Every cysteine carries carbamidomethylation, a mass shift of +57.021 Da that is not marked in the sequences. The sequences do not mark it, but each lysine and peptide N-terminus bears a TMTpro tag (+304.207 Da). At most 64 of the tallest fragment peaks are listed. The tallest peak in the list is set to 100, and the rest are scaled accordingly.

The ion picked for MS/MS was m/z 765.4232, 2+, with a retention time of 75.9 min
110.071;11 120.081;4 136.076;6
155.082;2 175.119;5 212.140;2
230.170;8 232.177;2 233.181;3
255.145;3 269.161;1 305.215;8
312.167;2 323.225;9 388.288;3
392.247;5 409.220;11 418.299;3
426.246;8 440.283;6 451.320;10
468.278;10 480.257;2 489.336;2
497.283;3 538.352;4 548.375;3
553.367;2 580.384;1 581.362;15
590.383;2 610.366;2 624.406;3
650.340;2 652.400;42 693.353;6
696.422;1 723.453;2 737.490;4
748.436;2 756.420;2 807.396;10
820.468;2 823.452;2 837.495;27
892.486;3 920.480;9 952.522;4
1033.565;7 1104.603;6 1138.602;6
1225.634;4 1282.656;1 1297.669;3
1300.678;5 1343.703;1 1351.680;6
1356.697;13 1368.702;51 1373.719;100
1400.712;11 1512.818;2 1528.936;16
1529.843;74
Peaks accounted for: {"175.119": "y1+", "255.145": "y2-NH3+", "305.215": "whole tag", "312.167": "y3-NH3+", "392.247": "b1+", "409.220": "y4-NH3+", "426.246": "y4+", "480.257": "y5-NH3+", "497.283": "y5+", "610.366": "y6+", "693.353": "b3+", "723.453": "y7+", "756.420": "precursor-H2O++", "807.396": "b4+", "820.468": "y8-NH3+", "837.495": "y8+", "892.486": "a5+", "920.480": "b5+", "952.522": "y9+", "1033.565": "b6+", "1104.603": "b7+", "1138.602": "y10+", "1529.843": "precursor+"}
Possible identities:
- SWDNILAPGPR (99%)
Precursor error: -0.3 ppm | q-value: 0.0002 | Residues whose order the peaks leave open: P8-P10

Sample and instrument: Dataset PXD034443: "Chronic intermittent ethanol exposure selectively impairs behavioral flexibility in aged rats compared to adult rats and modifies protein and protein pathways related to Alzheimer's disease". The material is from Rattus norvegicus. The protease used was trypsin. For these measurements the instrument was Q Exactive HF.